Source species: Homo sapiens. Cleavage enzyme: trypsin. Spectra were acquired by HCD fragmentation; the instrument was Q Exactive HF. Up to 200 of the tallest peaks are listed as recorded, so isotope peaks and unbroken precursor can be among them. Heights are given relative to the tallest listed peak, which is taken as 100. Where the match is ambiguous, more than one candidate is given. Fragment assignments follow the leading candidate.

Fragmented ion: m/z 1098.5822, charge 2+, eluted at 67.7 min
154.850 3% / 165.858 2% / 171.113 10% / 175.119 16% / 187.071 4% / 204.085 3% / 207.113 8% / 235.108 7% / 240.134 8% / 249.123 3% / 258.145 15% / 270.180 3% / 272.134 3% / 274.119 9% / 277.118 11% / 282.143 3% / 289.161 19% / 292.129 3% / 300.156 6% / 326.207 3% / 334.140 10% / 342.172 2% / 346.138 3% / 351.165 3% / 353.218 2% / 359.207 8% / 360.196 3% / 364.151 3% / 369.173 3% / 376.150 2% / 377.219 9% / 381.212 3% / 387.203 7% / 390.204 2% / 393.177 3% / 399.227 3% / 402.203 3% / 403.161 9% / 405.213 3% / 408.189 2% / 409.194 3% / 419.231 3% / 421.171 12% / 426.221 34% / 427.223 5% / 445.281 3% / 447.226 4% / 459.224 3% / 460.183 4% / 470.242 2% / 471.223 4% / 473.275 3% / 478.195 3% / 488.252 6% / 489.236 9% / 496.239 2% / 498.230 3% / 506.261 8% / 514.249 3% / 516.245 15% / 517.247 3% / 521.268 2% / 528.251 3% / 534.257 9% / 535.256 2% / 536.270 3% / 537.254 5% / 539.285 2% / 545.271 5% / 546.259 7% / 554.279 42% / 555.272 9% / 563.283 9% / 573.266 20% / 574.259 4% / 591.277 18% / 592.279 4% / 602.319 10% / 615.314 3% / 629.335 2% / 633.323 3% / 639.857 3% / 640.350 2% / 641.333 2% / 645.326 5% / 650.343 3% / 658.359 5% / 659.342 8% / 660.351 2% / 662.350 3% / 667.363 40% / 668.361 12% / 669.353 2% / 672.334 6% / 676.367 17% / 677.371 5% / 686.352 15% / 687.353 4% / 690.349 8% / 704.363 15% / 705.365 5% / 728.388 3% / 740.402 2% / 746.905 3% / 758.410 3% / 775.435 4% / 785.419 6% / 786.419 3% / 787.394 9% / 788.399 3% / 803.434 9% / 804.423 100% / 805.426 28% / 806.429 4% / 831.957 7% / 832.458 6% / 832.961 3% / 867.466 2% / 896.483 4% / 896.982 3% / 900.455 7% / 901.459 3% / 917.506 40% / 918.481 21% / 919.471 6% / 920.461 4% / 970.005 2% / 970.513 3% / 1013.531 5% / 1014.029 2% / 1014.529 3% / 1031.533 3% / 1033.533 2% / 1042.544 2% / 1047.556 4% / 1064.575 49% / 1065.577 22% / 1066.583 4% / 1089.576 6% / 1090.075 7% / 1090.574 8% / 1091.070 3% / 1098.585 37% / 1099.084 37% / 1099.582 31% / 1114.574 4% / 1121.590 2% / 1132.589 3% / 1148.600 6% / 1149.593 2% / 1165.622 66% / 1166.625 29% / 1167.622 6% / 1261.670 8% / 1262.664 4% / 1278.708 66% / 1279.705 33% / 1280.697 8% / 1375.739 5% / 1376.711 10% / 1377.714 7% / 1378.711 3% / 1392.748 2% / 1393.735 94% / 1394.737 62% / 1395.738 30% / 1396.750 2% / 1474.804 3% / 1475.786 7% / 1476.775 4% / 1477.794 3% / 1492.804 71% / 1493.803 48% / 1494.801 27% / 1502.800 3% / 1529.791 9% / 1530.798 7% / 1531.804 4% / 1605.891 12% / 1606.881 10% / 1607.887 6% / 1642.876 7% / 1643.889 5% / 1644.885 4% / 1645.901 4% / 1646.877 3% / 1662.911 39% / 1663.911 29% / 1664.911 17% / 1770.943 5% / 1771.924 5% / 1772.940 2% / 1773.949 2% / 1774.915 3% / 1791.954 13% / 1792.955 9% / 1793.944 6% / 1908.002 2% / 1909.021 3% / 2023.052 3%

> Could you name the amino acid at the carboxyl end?
Arginine, i.e. R.

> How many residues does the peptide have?
19 residues long.

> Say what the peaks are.
y1+ +R at 175.119 | y2+ +N at 289.161 | y3+ +H at 426.221 | y4+ +Q at 554.279 | y5+ +L at 667.363 | y6+ +H at 804.423 | y7+ +I at 917.506 | y8+ +F at 1064.575 | y9+ +T at 1165.622 | y10+ +L at 1278.708 | y10++ at 639.857 | y11+ +N[+0.9840] at 1393.735 | y12+ +V at 1492.804 | y12++ at 746.905 | y13+ +L at 1605.891 | y14+ +G at 1662.911 | y14++ at 831.957 | y15+ +E at 1791.954 | y15++ at 896.483 | y16++ +F at 970.005 | y17++ +S at 1013.531 | b2+ +LG at 171.113 | b3+ +S at 258.145 | b4+ +F at 405.213 | b5+ +E at 534.257 | b6+ +G at 591.277 | b7+ +L at 704.363 | b8+ +V at 803.434 | b10+ +N[+0.9840]L at 1031.533 | b11+ +T at 1132.589 | b13+ +FI at 1392.748 | b14+ +H at 1529.791 | b15+ +L at 1642.876 | b16+ +Q at 1770.943 | b17+ +H at 1908.002 | y2-NH3+ at 272.134 | y3-NH3+ at 409.194 | y4-H2O+ at 536.270 | y4-NH3+ at 537.254 | y5-NH3+ at 650.343 | y6-NH3+ at 787.394 | y8-NH3+ at 1047.556 | y9-NH3+ at 1148.600 | y11-NH3+ at 1376.711 | y12-H2O+ at 1474.804 | y12-NH3+ at 1475.786 | y15-NH3+ at 1774.915 | y18-NH3++ at 1033.533 | b3-H2O+ at 240.134 | b4-H2O+ at 387.203 | b5-H2O+ at 516.245 | b6-H2O+ at 573.266 | b7-H2O+ at 686.352 | b8-H2O+ at 785.419 | b11-H2O+ at 1114.574 | a4+ at 377.219 | a5+ at 506.261 | a6+ at 563.283 | a7+ at 676.367 | a8+ at 775.435 | precursor-H2O++ at 1089.576 | precursor++ at 1098.585 | EG internal at 187.071 | SF-CO internal at 207.113 | SF internal at 235.108 | TF internal at 249.123 | GLV internal at 270.180 | GSF-H2O internal at 274.119 | FE internal at 277.118 | EGL-H2O internal at 282.143 | GSF internal at 292.129 | EGL internal at 300.156 | FEG internal at 334.140 | SFE-H2O internal at 346.138 | SFE internal at 364.151 | GSFE internal at 421.171 | FEGL internal at 447.226 | y3+ isotope at 427.223 | b5-H2O+ isotope at 517.247 | b5+ isotope at 535.256 | b6+ isotope at 592.279 | y5+ isotope at 668.361 | a7+ isotope at 677.371 | b7-H2O+ isotope at 687.353 | b7+ isotope at 705.365 | b8-H2O+ isotope at 786.419 | y6-NH3+ isotope at 788.399 | y6+ isotope at 805.426 | y6+ 2nd isotope at 806.429 | y14++ isotope at 832.458 | y14++ 2nd isotope at 832.961 | y15++ isotope at 896.982 | y16++ isotope at 970.513 | y17++ isotope at 1014.029 | y17++ 2nd isotope at 1014.529 | y8+ isotope at 1065.577 | y8+ 2nd isotope at 1066.583 | precursor-H2O++ isotope at 1090.075 | precursor-H2O++ 2nd isotope at 1090.574 | precursor-H2O++ 3rd isotope at 1091.070 | precursor++ isotope at 1099.084 | precursor++ 2nd isotope at 1099.582 | y9-NH3+ isotope at 1149.593 | y9+ isotope at 1166.625 | y9+ 2nd isotope at 1167.622 | y10+ isotope at 1279.705 | y11-NH3+ isotope at 1377.714 | y11-NH3+ 2nd isotope at 1378.711 | y11+ isotope at 1394.737 | y11+ 2nd isotope at 1395.738 | y11+ 3rd isotope at 1396.750 | y12+ isotope at 1493.803 | y12+ 2nd isotope at 1494.801 | b14+ isotope at 1530.798 | b14+ 2nd isotope at 1531.804 | y13+ isotope at 1606.881 | y13+ 2nd isotope at 1607.887 | b15+ isotope at 1643.889 | b15+ 2nd isotope at 1644.885 | b15+ 3rd isotope at 1645.901 | y14+ isotope at 1663.911 | y14+ 2nd isotope at 1664.911 | y15+ isotope at 1792.955 | y15+ 2nd isotope at 1793.944 | b17+ isotope at 1909.021

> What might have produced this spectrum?
LGSFEGLVN[+0.9840]LTFIHLQHNR, probability 0.99

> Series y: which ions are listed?
y1, y2, y3, y4, y5, y6, y7, y8, y9, y10, y11, y12, y13, y14, y15, y16 and y17.